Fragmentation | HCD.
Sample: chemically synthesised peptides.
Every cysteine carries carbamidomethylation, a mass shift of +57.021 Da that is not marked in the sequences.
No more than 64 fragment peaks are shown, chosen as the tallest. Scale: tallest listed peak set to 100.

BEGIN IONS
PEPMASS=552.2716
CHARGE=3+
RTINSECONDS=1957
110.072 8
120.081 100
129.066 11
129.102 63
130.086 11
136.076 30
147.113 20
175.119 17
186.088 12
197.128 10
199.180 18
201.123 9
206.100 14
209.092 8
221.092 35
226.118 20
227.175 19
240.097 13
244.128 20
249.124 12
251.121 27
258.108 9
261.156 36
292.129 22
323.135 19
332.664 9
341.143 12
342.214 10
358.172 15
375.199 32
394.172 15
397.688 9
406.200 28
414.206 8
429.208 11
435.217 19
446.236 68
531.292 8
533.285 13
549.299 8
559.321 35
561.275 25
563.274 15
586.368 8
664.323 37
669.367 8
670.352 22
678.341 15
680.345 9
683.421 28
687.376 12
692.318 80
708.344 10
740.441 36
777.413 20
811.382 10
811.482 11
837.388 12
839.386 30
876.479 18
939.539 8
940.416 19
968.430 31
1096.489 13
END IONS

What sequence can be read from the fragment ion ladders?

Converting the precursor at m/z 552.2716 (3+) to neutral mass gives 1653.793 Da.

y series from the C-terminal end, starting value H2O + H+ (19.018):
y1 147.113: +128.095 = K
y2 261.156: +114.043 = N
y3 375.199: +114.043 = N
y4 446.236: +71.037 = A
y5 559.321: +113.085 = L/I
y6 687.376: +128.055 = Q
Step from the final y ion to the whole peptide (MH+): 967.42 = a gap of unknown composition

b ladder, read from the N-terminal end, beginning with a proton (1.007):
b ion 435.217: +434.210 = a gap of unknown composition
b ion 563.274: +128.057 = Q
b ion 692.318: +129.044 = E
b ion 839.386: +147.068 = F
b ion 968.430: +129.044 = E
b ion 1096.489: +128.059 = Q

Putting the steps together: <434.210>QEFEQLANNK. This is not a full sequence. Any L could be I.

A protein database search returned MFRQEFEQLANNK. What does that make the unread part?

MFR weighs 434.210, for the gap of 434.210.
Peptide mass: 1653.793 Da (calculated).

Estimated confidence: 99%
Fragment ions:
  120.081 Imm-F
  129.102 y1-18
  130.086 y1-17
  147.113 y1
  186.088 int. AN
  240.097 int. QE-18
  244.128 y2-17
  251.121 a2
  258.108 int. QE
  261.156 y2
  358.172 y3-17
  375.199 y3
  414.206 int. RQE
  429.208 y4-17
  435.217 b3
  446.236 y4
  559.321 y5
  561.275 int. FRQE
  563.274 b4
  664.323 a5
  670.352 y6-17
  687.376 y6
  692.318 b5
  839.386 b6
  968.430 b7
  1096.489 b8